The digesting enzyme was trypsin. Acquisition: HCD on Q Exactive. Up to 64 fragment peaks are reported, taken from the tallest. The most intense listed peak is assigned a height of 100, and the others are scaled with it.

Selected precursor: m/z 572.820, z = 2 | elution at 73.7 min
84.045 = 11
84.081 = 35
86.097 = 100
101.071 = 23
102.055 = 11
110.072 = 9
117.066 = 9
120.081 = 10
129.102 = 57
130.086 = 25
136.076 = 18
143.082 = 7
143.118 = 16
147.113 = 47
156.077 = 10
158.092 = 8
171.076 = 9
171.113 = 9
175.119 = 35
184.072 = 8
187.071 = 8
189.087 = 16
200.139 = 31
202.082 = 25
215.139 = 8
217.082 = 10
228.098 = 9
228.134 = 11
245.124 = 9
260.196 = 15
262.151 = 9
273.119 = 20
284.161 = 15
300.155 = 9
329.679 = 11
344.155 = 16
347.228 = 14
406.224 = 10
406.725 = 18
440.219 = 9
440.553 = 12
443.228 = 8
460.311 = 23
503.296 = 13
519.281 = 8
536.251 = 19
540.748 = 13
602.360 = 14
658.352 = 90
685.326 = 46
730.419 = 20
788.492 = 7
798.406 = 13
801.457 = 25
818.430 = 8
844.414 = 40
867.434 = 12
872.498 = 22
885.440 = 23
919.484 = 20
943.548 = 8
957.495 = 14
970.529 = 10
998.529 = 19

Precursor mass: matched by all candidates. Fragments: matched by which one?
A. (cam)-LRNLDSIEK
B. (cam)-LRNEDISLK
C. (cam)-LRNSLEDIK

Select B ((cam)-LRNEDISLK).

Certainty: high
Labelled peaks: E-H2O immonium at 84.05, K-NH3 immonium at 84.08, L/I immonium at 86.10, E immonium at 102.06, y1-H2O at 129.10, y1-NH3 at 130.09, a1 at 143.12, y1 at 147.11, b1 at 171.11, y2 at 260.20, y3 at 347.23, b7^2 at 443.23, y4 at 460.31, b5 at 685.33, b6 at 798.41, y7 at 818.43, b7-H2O at 867.43, b7 at 885.44, y8-NH3 at 957.50, a8 at 970.53, b8 at 998.53